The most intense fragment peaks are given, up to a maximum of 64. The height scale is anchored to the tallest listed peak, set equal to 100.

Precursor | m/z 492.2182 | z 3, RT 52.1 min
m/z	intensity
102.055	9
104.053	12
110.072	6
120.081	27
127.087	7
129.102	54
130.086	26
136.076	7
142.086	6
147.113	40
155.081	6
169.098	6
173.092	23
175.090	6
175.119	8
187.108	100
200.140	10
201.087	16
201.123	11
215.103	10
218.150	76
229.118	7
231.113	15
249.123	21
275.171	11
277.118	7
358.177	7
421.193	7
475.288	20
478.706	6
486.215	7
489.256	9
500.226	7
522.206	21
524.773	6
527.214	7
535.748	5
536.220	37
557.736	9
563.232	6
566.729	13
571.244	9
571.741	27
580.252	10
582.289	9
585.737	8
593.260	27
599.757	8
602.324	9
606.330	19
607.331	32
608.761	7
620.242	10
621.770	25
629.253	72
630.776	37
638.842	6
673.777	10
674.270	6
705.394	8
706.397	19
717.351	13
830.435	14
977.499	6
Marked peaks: 147.113: y_1 | 218.150: y_2 | 580.252: y_11^2+ | 630.776: y_12^2+ | 215.103: b_2 | 129.102: y_1-H2O | 130.086: y_1-NH3 | 200.140: y_2-H2O | 201.123: y_2-NH3 | 571.244: y_11-H2O^2+ | 571.741: y_11-NH3^2+ | 621.770: y_12-H2O^2+ | 187.108: a_2 | 486.215: p-H2O^3+ | 104.053: M immonium
Match: DVTGTMILSDADAK and a calcium ion in place of two protons (+37.947 Da), position not fixed by the fragments
P(correct): 40%
Could also be: none
Neutral mass: 1473.633 Da

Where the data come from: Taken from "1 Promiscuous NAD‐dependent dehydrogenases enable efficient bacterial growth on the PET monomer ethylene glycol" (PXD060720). The sample analysed here came from Paracoccus denitrificans SD1. Experimental condition: material: cells. enzyme=trypsin. Acquisition: HCD on Orbitrap Exploris 480.